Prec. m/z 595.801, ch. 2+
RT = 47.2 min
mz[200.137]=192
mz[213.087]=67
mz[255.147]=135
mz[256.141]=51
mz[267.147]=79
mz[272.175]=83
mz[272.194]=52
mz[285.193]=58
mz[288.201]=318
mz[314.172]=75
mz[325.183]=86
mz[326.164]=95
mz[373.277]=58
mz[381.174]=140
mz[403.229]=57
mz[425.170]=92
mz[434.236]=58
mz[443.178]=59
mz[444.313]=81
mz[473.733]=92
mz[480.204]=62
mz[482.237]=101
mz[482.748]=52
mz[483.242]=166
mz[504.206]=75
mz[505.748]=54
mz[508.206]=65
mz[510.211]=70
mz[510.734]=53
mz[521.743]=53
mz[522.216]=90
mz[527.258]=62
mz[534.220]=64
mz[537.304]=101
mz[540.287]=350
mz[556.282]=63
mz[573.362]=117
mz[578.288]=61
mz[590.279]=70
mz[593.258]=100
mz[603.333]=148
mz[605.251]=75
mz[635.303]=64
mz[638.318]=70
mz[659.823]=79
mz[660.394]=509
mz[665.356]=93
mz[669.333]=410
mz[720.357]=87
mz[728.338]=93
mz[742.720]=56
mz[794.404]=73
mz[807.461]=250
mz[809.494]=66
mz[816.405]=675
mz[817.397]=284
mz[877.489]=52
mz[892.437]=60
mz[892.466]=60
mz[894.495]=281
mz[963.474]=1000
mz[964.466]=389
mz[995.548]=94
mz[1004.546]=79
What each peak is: y7 (963.47), y6 (816.41), y5 (669.33), y4 (540.29), y2 (288.20), a2 (200.14), y7 2+ (482.24), y5-H2O 2+ (326.16), y7-NH3 2+ (473.73), y3 (403.23)
Assignment: [+57.0215]-GLFFEHDLR
Confidence: 0.45
Close rivals: none
Precursor neutral mass: 1189.587 Da

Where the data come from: Organism of origin: Homo sapiens. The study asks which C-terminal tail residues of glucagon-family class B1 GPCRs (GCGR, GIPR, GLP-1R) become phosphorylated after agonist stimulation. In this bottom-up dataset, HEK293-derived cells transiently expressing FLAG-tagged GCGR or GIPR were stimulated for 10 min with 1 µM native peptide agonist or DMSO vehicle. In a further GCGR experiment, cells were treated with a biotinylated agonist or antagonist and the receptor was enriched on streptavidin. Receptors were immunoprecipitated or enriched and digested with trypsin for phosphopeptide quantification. Sample conditions: strain: FreeStyle 293-F; material: cells; treatment: biotinylated GCGR agonist; dose: 1 µM; time: 10 min. Proteolytic enzyme: trypsin.